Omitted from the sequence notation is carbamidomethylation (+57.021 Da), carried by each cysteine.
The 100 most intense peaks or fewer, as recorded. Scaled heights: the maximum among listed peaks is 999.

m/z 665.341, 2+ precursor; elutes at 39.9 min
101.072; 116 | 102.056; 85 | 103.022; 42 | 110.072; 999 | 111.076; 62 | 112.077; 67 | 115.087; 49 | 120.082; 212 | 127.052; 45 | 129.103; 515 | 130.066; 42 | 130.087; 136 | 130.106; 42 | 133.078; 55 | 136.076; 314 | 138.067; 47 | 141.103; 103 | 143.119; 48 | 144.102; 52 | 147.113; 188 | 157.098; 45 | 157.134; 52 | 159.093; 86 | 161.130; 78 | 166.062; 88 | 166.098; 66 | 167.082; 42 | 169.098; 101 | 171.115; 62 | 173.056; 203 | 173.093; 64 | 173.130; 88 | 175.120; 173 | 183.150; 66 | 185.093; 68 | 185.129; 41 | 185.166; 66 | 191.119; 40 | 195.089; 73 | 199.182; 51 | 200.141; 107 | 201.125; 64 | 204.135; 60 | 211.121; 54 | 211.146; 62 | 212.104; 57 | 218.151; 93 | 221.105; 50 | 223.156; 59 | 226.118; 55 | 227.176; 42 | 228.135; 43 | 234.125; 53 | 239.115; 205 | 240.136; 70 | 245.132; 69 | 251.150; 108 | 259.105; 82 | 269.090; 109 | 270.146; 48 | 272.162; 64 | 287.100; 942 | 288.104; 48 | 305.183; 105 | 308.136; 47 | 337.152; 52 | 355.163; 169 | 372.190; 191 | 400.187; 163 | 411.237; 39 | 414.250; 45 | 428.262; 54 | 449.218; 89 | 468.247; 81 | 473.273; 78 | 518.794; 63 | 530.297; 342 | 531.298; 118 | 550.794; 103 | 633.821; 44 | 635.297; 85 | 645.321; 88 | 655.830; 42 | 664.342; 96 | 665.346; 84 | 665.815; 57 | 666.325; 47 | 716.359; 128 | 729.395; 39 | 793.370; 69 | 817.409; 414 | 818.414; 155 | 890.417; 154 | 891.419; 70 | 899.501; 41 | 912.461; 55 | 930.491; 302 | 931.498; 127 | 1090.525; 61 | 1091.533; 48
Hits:
#1 DGNIITADGPASAK: 0.99
Monoisotopic mass: 1328.6572 Da
Observed mass: 1328.667 Da
Order not shown by the fragments: D1-G2, P10-A11
Assigned peaks:
147.113,y1 +K
218.151,y2 +A
305.183,y3 +S
473.273,y5 +PA
530.297,y6 +G
645.321,y7 +D
716.359,y8 +A
817.409,y9 +T
930.491,y10 +I
173.056,b2 +DG
287.100,b3 +N
400.187,b4 +I
129.103,y1-H2O
130.087,y1-NH3
200.141,y2-H2O
201.125,y2-NH3
269.090,b3-H2O
259.105,a3
372.190,a4
226.118,internal GPA
130.106,y1-H2O isotope
288.104,b3 isotope
531.298,y6 isotope
818.414,y9 isotope
931.498,y10 isotope

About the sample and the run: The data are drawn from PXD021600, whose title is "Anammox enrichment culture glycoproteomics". The study covers Candidatus Kuenenia stuttgartensis and Candidatus Brocadia sapporoensis. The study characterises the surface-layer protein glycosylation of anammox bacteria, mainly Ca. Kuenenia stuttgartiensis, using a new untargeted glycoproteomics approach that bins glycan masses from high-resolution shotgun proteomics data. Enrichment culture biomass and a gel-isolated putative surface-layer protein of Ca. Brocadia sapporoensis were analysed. The sample: material: enrichment culture biomass. The protease here was trypsin. The peptide ions were fragmented by HCD; the mass spectrometer was Q Exactive.